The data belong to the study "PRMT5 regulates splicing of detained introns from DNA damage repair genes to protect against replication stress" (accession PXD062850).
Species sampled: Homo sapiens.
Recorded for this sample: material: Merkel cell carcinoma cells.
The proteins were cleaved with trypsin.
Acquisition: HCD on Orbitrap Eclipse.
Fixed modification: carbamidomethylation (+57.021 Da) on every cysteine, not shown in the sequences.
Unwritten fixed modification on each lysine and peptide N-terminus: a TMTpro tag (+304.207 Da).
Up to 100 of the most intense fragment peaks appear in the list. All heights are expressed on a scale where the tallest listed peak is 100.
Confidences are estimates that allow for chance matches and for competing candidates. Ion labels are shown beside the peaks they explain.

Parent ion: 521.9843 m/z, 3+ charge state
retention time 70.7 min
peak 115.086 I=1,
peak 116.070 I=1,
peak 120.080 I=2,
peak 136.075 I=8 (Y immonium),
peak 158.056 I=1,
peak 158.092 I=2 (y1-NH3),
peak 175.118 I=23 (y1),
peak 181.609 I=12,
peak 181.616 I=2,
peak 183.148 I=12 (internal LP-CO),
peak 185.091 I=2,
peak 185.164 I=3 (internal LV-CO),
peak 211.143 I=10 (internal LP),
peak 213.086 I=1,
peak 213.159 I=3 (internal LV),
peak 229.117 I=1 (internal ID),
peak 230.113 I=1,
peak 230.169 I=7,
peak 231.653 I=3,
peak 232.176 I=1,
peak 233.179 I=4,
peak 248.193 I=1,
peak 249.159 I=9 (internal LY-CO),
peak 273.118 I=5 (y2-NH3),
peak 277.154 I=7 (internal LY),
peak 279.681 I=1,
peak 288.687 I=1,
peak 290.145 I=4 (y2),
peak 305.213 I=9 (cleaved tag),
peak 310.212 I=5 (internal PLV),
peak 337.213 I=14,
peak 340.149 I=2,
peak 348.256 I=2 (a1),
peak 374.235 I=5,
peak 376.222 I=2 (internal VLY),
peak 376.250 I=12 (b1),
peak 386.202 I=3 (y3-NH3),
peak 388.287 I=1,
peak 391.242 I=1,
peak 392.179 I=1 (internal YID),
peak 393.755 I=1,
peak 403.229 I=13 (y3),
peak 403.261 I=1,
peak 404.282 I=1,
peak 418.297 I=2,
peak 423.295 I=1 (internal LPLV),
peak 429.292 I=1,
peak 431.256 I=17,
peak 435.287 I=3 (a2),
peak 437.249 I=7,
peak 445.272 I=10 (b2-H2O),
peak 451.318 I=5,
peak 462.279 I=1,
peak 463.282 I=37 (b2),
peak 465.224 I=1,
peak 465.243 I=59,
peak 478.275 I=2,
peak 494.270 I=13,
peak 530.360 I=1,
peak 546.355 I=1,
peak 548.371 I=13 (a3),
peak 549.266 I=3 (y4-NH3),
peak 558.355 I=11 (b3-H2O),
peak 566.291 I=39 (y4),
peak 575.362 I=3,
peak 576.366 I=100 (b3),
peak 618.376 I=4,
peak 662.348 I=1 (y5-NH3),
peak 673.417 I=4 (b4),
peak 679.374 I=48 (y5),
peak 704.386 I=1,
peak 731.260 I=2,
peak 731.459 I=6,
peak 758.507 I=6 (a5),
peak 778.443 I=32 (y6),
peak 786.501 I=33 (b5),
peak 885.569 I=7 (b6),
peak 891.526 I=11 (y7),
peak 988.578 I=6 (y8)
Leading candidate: ASLPLVLYIDR
Match probability: 99%
Mods: only the fixed ones | Elemental formula: C67[13C]7H123N15[15N]2O19 | Calculated mass: 1562.9357 Da | Backbone bonds with an ion: 10 of 10 | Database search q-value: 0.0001 | Protein: PR domain zinc finger protein 10 (PRDM10, Q9NQV6) | Order taken from the database: none